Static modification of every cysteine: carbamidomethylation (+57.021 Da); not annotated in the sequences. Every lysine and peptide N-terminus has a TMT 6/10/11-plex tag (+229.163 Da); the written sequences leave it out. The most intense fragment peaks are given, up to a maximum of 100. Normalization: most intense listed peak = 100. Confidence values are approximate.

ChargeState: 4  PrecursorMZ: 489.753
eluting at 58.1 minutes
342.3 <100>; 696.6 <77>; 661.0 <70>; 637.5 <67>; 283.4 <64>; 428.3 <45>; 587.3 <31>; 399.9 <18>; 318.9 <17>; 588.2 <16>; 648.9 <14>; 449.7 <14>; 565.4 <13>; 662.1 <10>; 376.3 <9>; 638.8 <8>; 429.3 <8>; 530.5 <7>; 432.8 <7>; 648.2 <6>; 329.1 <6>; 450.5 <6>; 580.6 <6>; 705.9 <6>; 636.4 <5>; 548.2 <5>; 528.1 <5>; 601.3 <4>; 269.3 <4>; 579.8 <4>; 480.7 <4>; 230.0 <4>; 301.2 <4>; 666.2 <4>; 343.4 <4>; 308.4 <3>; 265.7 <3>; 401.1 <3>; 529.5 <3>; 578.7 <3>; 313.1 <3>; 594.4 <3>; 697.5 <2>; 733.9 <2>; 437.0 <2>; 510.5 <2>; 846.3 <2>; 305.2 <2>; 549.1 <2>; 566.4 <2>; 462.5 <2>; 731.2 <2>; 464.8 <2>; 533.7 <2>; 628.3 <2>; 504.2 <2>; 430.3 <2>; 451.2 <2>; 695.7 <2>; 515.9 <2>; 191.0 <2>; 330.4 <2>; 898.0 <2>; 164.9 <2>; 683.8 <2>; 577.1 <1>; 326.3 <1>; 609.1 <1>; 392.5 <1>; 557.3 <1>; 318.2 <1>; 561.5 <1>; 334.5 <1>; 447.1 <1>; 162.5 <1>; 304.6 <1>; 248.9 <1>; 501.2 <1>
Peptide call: unidentified
Observed mass: 1954.983 Da

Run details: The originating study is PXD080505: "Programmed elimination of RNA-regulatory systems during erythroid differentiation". The study covers Homo sapiens and Mus musculus. Sample conditions: material: sorted blood reticulocytes; method: TMT multiplexed, SPS-MS3 with FAIMS; fraction: BPRP fraction 03. Peptides were generated by digestion with trypsin. These are CID spectra. Fragment masses are of low resolution, good to about 0.5 m/z.